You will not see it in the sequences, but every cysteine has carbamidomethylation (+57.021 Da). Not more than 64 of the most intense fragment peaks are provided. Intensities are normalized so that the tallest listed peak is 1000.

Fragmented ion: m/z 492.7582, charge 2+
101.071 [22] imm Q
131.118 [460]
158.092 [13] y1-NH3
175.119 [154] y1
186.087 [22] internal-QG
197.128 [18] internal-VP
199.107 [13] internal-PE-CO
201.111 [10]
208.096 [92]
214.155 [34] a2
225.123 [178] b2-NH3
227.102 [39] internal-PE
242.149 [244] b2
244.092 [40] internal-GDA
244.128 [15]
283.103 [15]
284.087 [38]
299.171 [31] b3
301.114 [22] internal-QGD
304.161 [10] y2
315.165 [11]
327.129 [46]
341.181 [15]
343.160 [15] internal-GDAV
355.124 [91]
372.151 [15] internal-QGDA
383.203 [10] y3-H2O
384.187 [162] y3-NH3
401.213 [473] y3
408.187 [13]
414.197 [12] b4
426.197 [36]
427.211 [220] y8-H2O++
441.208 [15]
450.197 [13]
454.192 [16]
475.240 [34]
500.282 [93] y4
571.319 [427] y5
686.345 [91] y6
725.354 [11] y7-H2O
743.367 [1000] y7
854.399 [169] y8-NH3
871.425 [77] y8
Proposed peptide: LQGDAVPER, high, 99%
Mods: none
Monoisotopic mass: 983.5036 Da
Cleavages seen: 8 of 8

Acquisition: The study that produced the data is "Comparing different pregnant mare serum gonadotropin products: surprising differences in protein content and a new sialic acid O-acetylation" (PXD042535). Biological source: Equus caballus. Recorded for this sample: material: pregnant mare serum gonadotropin product; product: company D. Digest: trypsin. The data come from Q Exactive.